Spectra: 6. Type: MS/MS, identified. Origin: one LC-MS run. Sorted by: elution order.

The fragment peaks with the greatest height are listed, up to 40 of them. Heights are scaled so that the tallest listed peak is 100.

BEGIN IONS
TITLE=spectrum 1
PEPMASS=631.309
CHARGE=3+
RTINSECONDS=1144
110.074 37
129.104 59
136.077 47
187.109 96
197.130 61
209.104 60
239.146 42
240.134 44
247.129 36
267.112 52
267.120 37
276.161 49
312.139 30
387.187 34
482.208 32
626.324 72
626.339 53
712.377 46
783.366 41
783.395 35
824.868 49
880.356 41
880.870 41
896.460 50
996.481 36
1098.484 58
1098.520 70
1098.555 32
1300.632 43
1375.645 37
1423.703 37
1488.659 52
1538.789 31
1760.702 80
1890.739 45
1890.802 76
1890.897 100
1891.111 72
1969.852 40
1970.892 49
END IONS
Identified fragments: 276.161 [y2]; 996.481 [y8]; 1423.703 [y12]; 712.377 [y12^2]; 1538.789 [y13]; 783.366 [b7]; 896.460 [b8]; 1098.520 [b10]; 1375.645 [b12]; 387.187 [y3-NH3]; 197.130 [a2]; 136.077 [immonium Y]
Call: (pyro)-QLEDGRTLSDYNIQKE - 90%
Observed mass: 1890.905 Da

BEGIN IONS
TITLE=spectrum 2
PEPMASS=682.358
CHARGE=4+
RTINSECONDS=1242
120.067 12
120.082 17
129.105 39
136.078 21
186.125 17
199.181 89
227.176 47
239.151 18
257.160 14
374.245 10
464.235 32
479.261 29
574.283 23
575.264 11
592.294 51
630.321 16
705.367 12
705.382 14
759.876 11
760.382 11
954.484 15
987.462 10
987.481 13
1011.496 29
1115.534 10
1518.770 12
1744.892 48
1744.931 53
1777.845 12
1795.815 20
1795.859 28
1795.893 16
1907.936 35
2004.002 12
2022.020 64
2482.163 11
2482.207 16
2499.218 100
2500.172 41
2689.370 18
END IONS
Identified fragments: 120.067 [y1]; 464.235 [y4]; 592.294 [y5]; 705.382 [y6]; 227.176 [b2]; 374.245 [b3]; 1744.931 [b16]; 954.484 [b17^2]; 2022.020 [b18]; 574.283 [y5-H2O]; 575.264 [y5-NH3]; 2482.207 [y22-H2O]; 2004.002 [b18-H2O]; 199.181 [a2]; 186.125 [int(GK)]; 257.160 [int(KQ)]; 120.082 [immonium F]; 136.078 [immonium Y]
Call: LIFAGKQLEDGRTLSDYNIQKEST - 90%
Observed mass: 2725.403 Da

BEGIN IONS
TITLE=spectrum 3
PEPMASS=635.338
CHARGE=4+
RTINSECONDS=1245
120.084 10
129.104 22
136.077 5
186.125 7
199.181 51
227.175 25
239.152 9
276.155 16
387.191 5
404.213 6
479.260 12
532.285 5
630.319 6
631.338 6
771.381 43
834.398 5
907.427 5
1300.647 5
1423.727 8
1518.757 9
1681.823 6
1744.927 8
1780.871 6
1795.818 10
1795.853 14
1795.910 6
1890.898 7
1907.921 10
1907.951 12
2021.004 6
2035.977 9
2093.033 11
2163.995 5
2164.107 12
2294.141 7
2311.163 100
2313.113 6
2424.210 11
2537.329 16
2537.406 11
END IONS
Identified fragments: 276.155 [y2]; 404.213 [y3]; 631.338 [y5]; 1423.727 [y12]; 834.398 [y14^2]; 1780.871 [y15]; 771.381 [y20^3]; 227.175 [b2]; 1744.927 [b16]; 1907.951 [b17]; 387.191 [y3-NH3]; 1890.898 [y16-H2O]; 2294.141 [y20-H2O]; 199.181 [a2]; 136.077 [immonium Y]
Call: LIFAGKQLEDGRTLSDYNIQKE - 90%
Observed mass: 2537.323 Da

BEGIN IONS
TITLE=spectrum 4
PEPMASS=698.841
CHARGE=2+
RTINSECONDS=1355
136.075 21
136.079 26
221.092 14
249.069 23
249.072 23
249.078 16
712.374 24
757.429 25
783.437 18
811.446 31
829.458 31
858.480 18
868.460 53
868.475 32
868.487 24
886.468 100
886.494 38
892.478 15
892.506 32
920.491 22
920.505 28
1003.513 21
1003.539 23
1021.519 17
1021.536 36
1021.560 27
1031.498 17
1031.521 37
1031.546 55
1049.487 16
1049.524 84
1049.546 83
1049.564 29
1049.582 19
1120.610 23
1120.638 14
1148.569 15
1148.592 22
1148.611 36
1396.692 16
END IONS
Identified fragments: 249.072 [y2]; 829.458 [b7]; 1049.546 [b9]; 1148.611 [b10]; 712.374 [b6-H2O]; 811.446 [b7-H2O]; 868.475 [b8-H2O]; 1120.610 [a10]; 136.075 [immonium Y]
Call: EPRFISVGYVDD - 90%
Observed mass: 1395.667 Da

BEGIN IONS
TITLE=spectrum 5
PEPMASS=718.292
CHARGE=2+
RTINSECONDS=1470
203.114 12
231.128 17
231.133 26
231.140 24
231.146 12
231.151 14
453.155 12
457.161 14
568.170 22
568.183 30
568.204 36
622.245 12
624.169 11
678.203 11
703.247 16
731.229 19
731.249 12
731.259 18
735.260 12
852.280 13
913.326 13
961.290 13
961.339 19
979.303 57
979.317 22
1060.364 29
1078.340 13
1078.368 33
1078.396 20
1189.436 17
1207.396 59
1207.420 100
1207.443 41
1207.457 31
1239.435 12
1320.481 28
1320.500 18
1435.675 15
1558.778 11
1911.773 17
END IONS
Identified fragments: 979.317 [b8]; 1078.396 [b9]; 1207.420 [b10]; 1320.500 [b11]; 453.155 [b4-H2O]; 568.183 [b5-H2O]; 731.249 [b6-H2O]; 961.290 [b8-H2O]; 1060.364 [b9-H2O]; 1189.436 [b10-H2O]
Call: EPEDDYDDVEIP - 90%
Observed mass: 1434.569 Da

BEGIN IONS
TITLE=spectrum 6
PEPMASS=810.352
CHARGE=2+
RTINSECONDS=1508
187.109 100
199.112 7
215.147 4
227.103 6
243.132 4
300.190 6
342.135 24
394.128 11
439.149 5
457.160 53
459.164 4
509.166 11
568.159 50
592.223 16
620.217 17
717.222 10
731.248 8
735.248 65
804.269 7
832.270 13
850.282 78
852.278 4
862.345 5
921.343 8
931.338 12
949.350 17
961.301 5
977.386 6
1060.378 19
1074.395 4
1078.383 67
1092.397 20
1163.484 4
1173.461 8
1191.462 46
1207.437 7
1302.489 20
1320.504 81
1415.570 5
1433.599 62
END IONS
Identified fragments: 187.109 [y2]; 300.190 [y3]; 243.132 [b2]; 862.345 [b7]; 977.386 [b8]; 1092.397 [b9]; 1191.462 [b10]; 1320.504 [b11]; 1433.599 [b12]; 1074.395 [b9-H2O]; 1173.461 [b10-H2O]; 1302.489 [b11-H2O]; 1415.570 [b12-H2O]; 227.103 [int(EP)]; 620.217 [int(PEDDY)]; 735.248 [int(PEDDYD)]
Call: IEPEDDYDDVEIPA - 99%
Observed mass: 1618.689 Da

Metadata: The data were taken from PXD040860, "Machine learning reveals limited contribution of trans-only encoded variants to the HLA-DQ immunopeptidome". The sample comes from Homo sapiens. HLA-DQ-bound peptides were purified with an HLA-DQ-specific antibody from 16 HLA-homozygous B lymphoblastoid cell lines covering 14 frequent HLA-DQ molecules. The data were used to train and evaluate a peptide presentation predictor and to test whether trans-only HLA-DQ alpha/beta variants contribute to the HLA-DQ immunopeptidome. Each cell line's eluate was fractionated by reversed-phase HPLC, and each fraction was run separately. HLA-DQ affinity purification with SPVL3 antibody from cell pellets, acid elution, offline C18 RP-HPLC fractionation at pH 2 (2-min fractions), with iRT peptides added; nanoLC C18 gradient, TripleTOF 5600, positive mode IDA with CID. The sample: run type: fraction series; strain: IHW09084; material: HLA-homozygous B lymphoblastoid cells; medium: RPMI with 15% fetal bovine serum and sodium pyruvate; extract: HLA-DQ-bound peptides (SPVL3 antibody affinity eluate); fraction: RP-HPLC fraction 21. The spectra come from peptides that were not subjected to protease digestion. Which instrument? TripleTOF 5600.